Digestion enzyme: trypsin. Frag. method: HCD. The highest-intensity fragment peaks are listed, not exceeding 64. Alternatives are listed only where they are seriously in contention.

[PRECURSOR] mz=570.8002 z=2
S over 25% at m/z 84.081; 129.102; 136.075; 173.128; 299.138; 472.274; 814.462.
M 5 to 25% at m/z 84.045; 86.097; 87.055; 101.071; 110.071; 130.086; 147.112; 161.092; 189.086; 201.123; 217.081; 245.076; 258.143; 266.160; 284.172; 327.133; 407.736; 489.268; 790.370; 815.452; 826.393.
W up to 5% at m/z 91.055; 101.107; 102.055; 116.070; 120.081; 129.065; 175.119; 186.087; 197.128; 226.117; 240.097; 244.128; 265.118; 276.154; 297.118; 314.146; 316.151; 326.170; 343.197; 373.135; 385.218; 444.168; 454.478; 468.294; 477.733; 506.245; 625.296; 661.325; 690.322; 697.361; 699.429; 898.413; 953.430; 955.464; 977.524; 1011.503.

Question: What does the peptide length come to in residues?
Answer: Number of residues: 9.

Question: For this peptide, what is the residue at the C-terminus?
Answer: Lysine, symbol K.

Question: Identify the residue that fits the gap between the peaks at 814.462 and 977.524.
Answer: gap=163.062; residue=tyrosine (Y); residue mass=163.063

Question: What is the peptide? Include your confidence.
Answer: YYN[Deamidated]KVPVEK - near certain, 99%

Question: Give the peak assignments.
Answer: 84.05 -> imm. E-H2O, 84.08 -> imm. K-NH3, 101.11 -> imm. K, 102.06 -> imm. E, 129.10 -> y1-H2O, 130.09 -> y1-NH3, 136.08 -> imm. Y, 147.11 -> y1, 197.13 -> int(VP), 244.13 -> int(N[Deamidated]K), 258.14 -> y2-H2O, 276.15 -> y2, 299.14 -> a2, 326.17 -> int(PVE), 327.13 -> b2, 343.20 -> int(N[Deamidated]KV), 407.74 -> y7(2+), 472.27 -> y4, 489.27 -> y8(2+), 814.46 -> y7, 977.52 -> y8
Likely co-fragmented peptide: TSYEEFTHK (2+, m/z 571.26): 189.09 -> b2, 284.17 -> y2, 385.22 -> y3, 661.33 -> y5, 790.37 -> y6, 953.43 -> y7